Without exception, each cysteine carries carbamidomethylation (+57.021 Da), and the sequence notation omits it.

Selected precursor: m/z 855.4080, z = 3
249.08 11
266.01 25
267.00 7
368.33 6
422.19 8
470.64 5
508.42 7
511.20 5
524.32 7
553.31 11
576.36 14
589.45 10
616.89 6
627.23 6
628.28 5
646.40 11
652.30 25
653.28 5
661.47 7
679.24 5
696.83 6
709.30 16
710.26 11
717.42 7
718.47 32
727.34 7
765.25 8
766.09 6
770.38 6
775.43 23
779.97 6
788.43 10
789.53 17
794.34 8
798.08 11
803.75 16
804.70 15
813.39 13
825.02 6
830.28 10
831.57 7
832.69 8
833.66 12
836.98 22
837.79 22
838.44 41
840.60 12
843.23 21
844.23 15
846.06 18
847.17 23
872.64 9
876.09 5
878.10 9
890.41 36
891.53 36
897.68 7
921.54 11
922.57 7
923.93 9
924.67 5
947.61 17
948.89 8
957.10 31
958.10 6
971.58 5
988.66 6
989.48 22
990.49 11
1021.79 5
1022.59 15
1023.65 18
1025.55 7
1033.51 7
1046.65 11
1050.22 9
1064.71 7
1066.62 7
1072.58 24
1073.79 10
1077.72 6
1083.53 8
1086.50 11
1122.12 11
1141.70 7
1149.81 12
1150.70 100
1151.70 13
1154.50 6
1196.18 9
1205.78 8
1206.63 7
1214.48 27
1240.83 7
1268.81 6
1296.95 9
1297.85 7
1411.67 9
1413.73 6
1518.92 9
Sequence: no reliable match
Precursor neutral mass: 2563.202 Da

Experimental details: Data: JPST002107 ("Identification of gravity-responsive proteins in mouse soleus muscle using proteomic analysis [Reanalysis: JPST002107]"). The biological material was derived from Mus musculus. Sample conditions: strain: C57BL/6J; material: soleus muscle; treatment: spaceflight. The proteins were cleaved with trypsin. The instrument in this experiment was LTQ Orbitrap Elite. Low-resolution MS/MS; allow 0.5 m/z on fragment masses.